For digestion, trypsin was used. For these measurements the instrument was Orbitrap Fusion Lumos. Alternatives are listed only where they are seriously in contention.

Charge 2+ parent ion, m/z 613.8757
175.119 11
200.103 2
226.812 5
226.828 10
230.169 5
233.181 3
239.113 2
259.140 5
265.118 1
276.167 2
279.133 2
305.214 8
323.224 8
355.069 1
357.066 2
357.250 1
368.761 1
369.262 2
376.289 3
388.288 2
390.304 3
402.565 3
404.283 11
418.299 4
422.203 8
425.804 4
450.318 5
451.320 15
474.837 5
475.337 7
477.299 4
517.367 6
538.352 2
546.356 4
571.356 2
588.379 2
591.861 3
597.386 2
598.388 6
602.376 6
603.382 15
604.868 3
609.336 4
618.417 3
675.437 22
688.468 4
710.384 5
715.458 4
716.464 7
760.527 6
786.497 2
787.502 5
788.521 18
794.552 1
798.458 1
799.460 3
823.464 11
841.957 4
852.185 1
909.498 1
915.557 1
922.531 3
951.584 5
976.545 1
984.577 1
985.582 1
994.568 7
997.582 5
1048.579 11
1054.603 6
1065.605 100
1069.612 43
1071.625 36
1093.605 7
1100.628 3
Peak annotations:
175.119	y1+ +R
276.167	y2+ +T
609.336	y5+ +GIY
710.384	y6+ +T
823.464	y7+ +L
404.283	b1+ +[+304.2071]-V
517.367	b2+ +L
618.417	b3+ +T
675.437	b4+ +G
788.521	b5+ +I
951.584	b6+ +Y
259.140	y2-NH3+
422.203	y3-NH3+
376.289	a1+
760.527	a5+
604.868	precursor-H2O++
305.214	tag ion
Matches:
1. [+304.2071]-VLTGIYTR | 99%
Formula: C50[13C]7H96N12[15N]2O15 | Mass error: +1.1 ppm | Measured neutral mass: 1225.737 Da
Looks chimeric with: [+304.2071]-LQGIAQQNSFK[+304.2071] (3+), giving y1+ 451.320, b2+ 546.356, y2+ 598.388, b3+ 603.382, b4+ 716.464, b5+ 787.502, y4+ 799.460, b6+ 915.557